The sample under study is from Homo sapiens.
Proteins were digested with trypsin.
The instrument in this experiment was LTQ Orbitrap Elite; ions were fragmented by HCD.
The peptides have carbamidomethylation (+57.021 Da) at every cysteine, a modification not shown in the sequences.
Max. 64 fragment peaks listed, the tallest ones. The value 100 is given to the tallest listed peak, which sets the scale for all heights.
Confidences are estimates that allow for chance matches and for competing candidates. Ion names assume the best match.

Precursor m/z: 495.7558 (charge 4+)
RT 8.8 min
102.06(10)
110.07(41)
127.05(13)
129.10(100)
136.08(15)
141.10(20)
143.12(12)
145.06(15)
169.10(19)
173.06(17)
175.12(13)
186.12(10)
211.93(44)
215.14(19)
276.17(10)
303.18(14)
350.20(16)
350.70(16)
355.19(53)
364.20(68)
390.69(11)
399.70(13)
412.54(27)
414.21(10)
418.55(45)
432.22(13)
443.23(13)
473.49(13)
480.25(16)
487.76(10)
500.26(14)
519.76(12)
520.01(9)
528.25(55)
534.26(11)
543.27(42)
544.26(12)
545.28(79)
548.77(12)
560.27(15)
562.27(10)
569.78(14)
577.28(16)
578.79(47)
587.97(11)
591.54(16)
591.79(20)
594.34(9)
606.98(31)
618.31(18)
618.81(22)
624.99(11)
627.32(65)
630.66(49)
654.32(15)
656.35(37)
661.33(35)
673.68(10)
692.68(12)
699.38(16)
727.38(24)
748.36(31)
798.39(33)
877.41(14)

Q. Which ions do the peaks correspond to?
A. 175.12 y1, 303.18 y3, 432.22 y4, 560.27 y5, 661.33 y6, 798.39 y7, 399.70 y7^2+, 543.27 y10^2+, 578.79 y11^2+, 627.32 y12^2+, 418.55 y12^3+, 414.21 b3, 528.25 b5, 656.35 b6, 727.38 b7, 364.20 b7^2+, 390.69 y7-18^2+, 534.26 y10-18^2+, 569.78 y11-18^2+, 618.31 y12-18^2+, 618.81 y12-17^2+, 654.32 y13-17^2+, 355.19 b7-18^2+, 500.26 a5, 141.10 int. AP-28, 169.10 int. AP, 186.12 int. GK, 102.06 Imm-E, 110.07 Imm-H

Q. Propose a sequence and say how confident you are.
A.
1. RQEGGKAPASSLHTQEAGR (99%)

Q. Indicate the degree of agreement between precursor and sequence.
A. The theoretical m/z is 495.7556, which gives an error of +0.4 ppm.

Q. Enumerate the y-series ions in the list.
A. y1, y3, y4, y5, y6, y7, y10, y11 and y12.

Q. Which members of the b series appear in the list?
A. b3, b5, b6 and b7.